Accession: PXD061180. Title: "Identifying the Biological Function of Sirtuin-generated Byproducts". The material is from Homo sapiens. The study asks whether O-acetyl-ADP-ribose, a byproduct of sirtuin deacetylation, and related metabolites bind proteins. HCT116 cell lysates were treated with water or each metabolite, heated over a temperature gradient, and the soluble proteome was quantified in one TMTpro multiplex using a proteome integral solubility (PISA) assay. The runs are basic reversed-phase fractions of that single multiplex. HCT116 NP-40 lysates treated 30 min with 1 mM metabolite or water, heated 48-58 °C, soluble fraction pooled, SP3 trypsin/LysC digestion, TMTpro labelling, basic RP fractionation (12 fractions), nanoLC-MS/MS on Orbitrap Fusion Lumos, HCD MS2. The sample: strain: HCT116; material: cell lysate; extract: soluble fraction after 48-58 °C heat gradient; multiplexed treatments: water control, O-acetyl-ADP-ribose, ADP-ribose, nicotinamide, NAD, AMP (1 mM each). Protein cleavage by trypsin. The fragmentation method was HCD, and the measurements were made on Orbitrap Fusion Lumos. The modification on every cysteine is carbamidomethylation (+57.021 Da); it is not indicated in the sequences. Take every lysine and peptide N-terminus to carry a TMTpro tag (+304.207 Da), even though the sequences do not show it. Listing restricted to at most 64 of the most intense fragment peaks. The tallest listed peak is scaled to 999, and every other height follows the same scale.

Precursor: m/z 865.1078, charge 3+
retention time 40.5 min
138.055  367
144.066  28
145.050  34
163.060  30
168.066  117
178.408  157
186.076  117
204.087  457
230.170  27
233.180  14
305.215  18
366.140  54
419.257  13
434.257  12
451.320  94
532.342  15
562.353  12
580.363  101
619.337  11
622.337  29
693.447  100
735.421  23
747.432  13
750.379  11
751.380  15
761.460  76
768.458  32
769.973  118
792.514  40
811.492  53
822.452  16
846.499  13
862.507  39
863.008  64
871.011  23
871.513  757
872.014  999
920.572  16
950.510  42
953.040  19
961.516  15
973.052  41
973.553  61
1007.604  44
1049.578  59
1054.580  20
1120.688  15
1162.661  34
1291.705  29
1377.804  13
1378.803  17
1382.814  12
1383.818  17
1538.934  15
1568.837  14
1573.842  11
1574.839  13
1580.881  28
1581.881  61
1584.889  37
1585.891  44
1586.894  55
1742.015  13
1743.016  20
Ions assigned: Y1++ isotope = 872.014; Y1++ = 871.513; HexNAc = 204.087; HexNAc fragment = 138.055; Y0++ = 769.973; HexNAc-H2O = 186.076; HexNAc-2H2O = 168.066; y2 = 580.363; y3 = 693.447; y1 = 451.320; Y2++ isotope = 973.553; HexHexNAc = 366.140; y6 = 1007.604; Y2++ = 973.052; y4 = 792.514; HexNAc fragment = 144.066; Y1 isotope = 1743.016; tag ion = 305.215; y5 = 920.572; Y0 = 1538.934; b2 = 532.342; y7 = 1120.688; Y1 = 1742.015; b1 = 419.257; b5 = 846.499; b4 = 747.432; y2-H2O = 562.353
Matches: {"N(HexNAc2Hex4)ISQVLEK": 0.90}
Mods: an N-glycan of composition HexNAc2Hex4 on N1 | Mass error: -0.4 ppm | Explained intensity: 75% | Protein's organism: Homo sapiens | Observed mass: 2592.302 Da | Residues the ladder does not order: none